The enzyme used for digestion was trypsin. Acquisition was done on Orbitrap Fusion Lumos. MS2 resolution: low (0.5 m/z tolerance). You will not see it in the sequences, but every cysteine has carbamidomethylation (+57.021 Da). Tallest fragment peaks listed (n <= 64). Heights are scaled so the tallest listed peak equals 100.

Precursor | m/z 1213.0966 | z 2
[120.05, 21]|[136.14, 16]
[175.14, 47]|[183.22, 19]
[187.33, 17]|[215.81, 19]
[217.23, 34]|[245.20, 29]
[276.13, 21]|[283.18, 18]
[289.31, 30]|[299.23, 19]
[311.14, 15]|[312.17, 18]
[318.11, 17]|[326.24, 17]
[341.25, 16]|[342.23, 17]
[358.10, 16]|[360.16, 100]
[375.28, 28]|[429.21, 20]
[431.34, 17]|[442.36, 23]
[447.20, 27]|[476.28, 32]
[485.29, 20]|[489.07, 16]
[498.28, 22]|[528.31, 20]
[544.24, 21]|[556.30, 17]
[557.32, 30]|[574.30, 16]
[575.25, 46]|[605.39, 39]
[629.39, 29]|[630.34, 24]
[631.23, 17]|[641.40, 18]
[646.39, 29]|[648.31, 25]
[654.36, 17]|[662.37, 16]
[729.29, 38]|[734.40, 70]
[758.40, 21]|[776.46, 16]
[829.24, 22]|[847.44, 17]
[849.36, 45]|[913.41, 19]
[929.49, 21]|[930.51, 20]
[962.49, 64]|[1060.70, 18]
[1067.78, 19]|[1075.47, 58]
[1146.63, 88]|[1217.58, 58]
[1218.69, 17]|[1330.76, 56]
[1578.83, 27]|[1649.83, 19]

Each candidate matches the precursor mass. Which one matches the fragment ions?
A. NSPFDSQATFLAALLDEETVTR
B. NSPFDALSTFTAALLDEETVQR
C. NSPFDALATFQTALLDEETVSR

Result: A, NSPFDSQATFLAALLDEETVTR. b and y ions with a match: 18 for A, 2 for B and 2 for C.

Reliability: high, 99%
Fragment annotation: y1 +R 175.14, y2 +T 276.13, y3 +V 375.28, y4 +T 476.28, y5 +E 605.39, y6 +E 734.40, y7 +D 849.36, y8 +L 962.49, y9 +L 1075.47, y10 +A 1146.63, y11 +A 1217.58, y12 +L 1330.76, y14 +TF 1578.83, y15 +A 1649.83, b3 +NSP 299.23, b6 +FDS 648.31, b7 +Q 776.46, b8 +A 847.44, b4-NH3 429.21, b5-NH3 544.24, b7-H2O 758.40, imm F 120.05, y11 iso1 1218.69